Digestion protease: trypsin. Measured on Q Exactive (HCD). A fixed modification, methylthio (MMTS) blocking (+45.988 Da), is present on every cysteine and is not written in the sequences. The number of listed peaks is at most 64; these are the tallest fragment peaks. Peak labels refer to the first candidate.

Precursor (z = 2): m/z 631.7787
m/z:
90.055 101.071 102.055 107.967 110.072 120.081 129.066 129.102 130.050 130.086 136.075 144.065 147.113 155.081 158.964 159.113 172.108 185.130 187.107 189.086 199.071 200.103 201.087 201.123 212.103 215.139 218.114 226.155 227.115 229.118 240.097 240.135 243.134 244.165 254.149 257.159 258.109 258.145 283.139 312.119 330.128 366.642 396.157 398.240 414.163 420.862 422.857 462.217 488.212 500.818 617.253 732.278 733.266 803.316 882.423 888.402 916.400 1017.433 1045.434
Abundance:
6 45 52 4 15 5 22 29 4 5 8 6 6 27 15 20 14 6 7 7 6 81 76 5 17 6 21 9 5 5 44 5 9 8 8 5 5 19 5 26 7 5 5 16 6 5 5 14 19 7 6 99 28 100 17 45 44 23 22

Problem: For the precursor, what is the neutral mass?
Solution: The calculation (m/z − 1.00728) × 2 returns 1261.543 Da.

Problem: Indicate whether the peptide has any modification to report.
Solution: The answer is no.

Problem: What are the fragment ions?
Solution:
90.055,y1+
218.114,y2+
488.212,b4+
617.253,b5+
732.278,b6+
366.642,b6++
803.316,b7+
916.400,b8+
1045.434,b9+
200.103,y2-H2O+
201.087,y2-NH3+
330.128,y3-NH3+
227.115,b2-NH3+
888.402,a8+
101.071,imm Q
102.055,imm E

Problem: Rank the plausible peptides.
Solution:
#1 SREDEDALEQA: 99%

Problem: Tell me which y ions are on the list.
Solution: y1 and y2.

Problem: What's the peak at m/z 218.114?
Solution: m/z 218.114 is due to y2+, that is, the last 2 residues (QA), charge 1+.